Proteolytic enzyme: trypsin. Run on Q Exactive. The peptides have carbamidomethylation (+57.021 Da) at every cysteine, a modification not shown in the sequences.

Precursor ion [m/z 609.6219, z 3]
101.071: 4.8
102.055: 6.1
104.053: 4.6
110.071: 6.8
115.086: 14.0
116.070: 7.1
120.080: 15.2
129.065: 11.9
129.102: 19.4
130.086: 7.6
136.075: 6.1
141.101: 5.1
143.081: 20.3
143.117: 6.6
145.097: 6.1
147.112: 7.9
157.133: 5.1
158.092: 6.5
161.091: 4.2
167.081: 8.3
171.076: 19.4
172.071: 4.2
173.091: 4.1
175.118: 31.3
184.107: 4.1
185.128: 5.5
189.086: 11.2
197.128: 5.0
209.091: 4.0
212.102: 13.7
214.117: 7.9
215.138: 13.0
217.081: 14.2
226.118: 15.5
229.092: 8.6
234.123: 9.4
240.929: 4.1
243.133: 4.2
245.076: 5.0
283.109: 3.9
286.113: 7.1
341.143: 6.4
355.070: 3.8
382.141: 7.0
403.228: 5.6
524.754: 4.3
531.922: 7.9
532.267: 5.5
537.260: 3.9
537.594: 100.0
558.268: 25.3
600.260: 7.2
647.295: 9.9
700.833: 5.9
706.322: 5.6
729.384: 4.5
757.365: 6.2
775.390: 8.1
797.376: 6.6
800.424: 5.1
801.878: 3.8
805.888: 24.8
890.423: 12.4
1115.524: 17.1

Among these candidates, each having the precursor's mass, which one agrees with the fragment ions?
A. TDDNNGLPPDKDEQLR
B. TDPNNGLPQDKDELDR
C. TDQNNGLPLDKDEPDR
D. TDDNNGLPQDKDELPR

Which one? B, TDPNNGLPQDKDELDR.

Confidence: high
Peak assignments: 175.118 y1 | 403.228 y3 | 532.267 y4 | 647.295 y5 | 775.390 y6 | 890.423 y7 | 1115.524 y9 | 558.268 y9^2 | 757.365 y13^2 | 805.888 y14^2 | 537.594 y14^3 | 217.081 b2 | 158.092 y1-NH3 | 797.376 y14-NH3^2 | 189.086 a2 | 286.113 int(NNG) | 341.143 int(PQD) | 101.071 Q immonium | 102.055 E immonium